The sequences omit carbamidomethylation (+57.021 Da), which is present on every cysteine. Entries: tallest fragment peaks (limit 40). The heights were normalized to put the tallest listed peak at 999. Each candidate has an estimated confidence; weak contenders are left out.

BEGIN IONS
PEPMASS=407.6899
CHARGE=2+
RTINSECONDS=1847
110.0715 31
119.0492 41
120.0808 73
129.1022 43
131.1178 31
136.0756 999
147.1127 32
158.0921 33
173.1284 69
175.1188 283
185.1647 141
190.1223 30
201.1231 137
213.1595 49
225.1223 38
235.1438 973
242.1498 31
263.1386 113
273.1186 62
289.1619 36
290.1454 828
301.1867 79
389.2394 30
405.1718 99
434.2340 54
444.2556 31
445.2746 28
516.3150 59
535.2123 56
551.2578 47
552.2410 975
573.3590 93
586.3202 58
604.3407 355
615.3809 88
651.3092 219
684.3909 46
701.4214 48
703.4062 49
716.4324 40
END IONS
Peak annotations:
ion	m/z
F immonium	120.0808
Y immonium	136.0756
y1-NH3	158.0921
y1	175.1188
a2	235.1438
b2	263.1386
y2-NH3	273.1186
y2	290.1454
y3	405.1718
y4-NH3	535.2123
y4	552.2410
y5	651.3092
Top candidate: YVFDN[Deamidated]R
Assignment confidence: 99%
Runners-up: none in contention
Elemental formula: C37H51N9O12
Mass error: -0.6 ppm
Share of listed intensity explained: 72%
Bonds covered: 5 of 5
Taxon: Homo sapiens
Observed mass: 813.365 Da
Order taken from the database: none

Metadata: Taxon: Homo sapiens. Proteolysis was carried out with trypsin. How were the ions fragmented? By HCD.